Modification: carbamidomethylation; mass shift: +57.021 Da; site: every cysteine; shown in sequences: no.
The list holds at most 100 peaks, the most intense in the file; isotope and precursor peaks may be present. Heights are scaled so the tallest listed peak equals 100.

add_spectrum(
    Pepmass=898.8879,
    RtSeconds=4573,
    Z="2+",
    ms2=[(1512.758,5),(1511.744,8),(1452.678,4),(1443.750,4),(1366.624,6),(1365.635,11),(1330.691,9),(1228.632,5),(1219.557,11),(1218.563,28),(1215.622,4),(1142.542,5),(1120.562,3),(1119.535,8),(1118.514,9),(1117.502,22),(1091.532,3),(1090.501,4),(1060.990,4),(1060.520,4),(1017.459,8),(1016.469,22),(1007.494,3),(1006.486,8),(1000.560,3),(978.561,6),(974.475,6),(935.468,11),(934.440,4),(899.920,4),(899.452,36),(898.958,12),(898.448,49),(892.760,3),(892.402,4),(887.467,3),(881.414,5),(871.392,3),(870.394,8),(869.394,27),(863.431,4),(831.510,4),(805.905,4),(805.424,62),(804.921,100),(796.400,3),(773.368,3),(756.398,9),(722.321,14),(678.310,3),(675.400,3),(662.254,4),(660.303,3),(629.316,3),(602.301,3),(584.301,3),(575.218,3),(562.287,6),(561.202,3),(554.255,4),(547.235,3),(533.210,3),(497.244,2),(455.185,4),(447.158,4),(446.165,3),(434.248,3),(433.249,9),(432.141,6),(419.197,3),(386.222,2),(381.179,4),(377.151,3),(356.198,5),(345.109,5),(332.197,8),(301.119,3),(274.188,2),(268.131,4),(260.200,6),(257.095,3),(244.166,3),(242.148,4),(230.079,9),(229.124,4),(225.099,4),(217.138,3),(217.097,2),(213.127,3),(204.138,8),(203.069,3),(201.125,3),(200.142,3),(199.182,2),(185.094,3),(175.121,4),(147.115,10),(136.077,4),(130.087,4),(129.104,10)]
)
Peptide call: GGDDSFTTFFCETGAGK (very high)
Molecular formula: C77H109N19O29S; Mass error: +14.1 ppm; Intensity explained: 30%; Bonds covered: 13 of 16; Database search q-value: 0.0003; Protein match: Tubulin alpha-4A chain (TUBA4A, P68366); Protein positions: 44-60; Protein's organism: Homo sapiens; Measured neutral mass: 1795.761 Da
Annotation: y1-H2O = 129.104, y1-NH3 = 130.087, y1 = 147.115, y2 = 204.138, b3 = 230.079, y4 = 332.197, b4 = 345.109, b5 = 432.141, y5 = 433.249, int(FTTF) = 497.244, b6-H2O = 561.202, y6 = 562.287, b7-H2O = 662.254, y7 = 722.321, y8 = 869.394, y8 isotope = 870.394, y8 2nd isotope = 871.392, y9 = 1016.469, y10 = 1117.502, y10 isotope = 1118.514, y11 = 1218.563, y11 isotope = 1219.557, y12 = 1365.635, y13 = 1452.678

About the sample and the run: Derived from Homo sapiens. The sample: strain: HK-2; material: cells; treatment: sodium oxalate. The proteins had been digested by trypsin. Instrument used: Q Exactive. Fragmentation used: HCD.